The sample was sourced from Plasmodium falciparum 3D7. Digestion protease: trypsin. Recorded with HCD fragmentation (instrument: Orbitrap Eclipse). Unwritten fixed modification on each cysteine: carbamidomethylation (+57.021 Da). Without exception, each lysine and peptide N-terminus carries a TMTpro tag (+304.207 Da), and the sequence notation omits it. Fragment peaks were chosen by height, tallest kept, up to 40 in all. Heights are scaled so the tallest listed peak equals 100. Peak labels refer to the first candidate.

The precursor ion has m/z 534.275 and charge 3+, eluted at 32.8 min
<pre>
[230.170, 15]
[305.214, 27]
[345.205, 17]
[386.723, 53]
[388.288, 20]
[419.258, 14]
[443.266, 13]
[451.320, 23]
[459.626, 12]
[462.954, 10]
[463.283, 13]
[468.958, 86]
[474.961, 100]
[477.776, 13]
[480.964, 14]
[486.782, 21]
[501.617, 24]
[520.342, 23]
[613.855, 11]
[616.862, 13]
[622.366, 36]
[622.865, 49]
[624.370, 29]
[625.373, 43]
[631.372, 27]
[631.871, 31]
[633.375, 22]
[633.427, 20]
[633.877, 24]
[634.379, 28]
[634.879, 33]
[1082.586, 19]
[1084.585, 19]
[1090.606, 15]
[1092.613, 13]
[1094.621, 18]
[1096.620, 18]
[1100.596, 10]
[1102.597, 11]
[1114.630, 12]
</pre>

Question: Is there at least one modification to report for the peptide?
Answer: The answer is yes: phosphorylation on T4 and phosphorylation on S6.

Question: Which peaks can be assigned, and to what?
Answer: 451.32: y_1 +K; 419.26: b_1 +N; 345.21: b_3 2+ +NR; 520.34: y_2-H3PO4; 633.43: y_3-H3PO4; 1084.59: y_6-H3PO4; 386.72: b_4-H3PO4 2+; 443.27: b_5-H3PO4 2+; 501.62: parent-H3PO4 3+; 305.21: intact tag

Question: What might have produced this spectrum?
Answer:
* NNRT[Phospho]IS[Phospho]K	very strong